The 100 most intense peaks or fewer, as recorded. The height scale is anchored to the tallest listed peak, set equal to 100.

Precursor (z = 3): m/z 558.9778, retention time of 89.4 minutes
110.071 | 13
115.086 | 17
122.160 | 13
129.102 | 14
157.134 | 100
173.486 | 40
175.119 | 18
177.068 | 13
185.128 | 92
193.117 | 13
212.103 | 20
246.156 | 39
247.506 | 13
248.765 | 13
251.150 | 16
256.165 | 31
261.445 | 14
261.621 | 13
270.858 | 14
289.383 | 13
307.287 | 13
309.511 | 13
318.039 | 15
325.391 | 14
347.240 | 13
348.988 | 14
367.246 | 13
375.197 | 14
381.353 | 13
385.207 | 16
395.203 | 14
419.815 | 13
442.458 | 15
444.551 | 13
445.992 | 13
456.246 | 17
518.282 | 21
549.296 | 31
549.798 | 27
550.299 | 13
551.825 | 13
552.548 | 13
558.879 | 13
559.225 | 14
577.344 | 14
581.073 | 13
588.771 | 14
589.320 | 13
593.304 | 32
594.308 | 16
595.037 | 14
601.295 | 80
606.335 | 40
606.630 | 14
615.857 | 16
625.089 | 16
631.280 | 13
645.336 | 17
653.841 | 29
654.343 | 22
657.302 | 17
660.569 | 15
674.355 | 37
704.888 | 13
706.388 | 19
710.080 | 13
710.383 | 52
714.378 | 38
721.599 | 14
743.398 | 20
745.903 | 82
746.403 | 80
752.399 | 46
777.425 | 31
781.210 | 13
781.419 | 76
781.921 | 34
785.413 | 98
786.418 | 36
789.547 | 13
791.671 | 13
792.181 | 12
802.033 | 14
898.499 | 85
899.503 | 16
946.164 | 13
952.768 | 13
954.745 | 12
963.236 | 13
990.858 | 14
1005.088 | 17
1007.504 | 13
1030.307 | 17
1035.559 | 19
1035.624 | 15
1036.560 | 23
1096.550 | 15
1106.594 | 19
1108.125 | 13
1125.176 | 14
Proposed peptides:
* LAALEAAHLALPEEAR, probability 99%
Modifications: none | Error: +0.9 ppm | Matched intensity: 52% | Backbone bonds with an ion: 14 of 15 | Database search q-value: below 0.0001 | Protein match: Nucleotide exchange factor Fes1 domain-containing protein (CHLRE_09g397512v5, A0A2K3DEQ0) | Position in protein: 320-335 | Organism: Chlamydomonas reinhardtii | Observed mass: 1673.912 Da | Order not fixed by the main ion series: P12-E13
Ions assigned: 110.071 = imm. H | 157.134 = a2 | 175.119 = y1 | 185.128 = b2 | 246.156 = y2 | 251.150 = internal HL | 256.165 = b3 | 375.197 = y3 | 385.207 = internal AALE | 518.282 = y9^2+ | 577.344 = b12-H2O^2+ | 589.320 = y11^2+ | 601.295 = y5 | 653.841 = y12^2+ | 654.343 = y12^2+ M+1 | 706.388 = b14-H2O^2+ | 710.383 = y13^2+ | 714.378 = y6 | 745.903 = y14^2+ | 746.403 = y14^2+ M+1 | 777.425 = b8 | 781.419 = y15^2+ | 781.921 = y15^2+ M+1 | 785.413 = y7 | 786.418 = y7 M+1 | 898.499 = y8 | 899.503 = y8 M+1 | 1035.559 = y9 | 1036.560 = y9 M+1 | 1106.594 = y10

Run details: The sample derives from Chlamydomonas reinhardtii. The sample: material: soluble secretome of mating gametes; extract: SDS-PAGE gel slice, tryptic digest. Proteolytic enzyme: trypsin. Analysis was carried out on Orbitrap Fusion.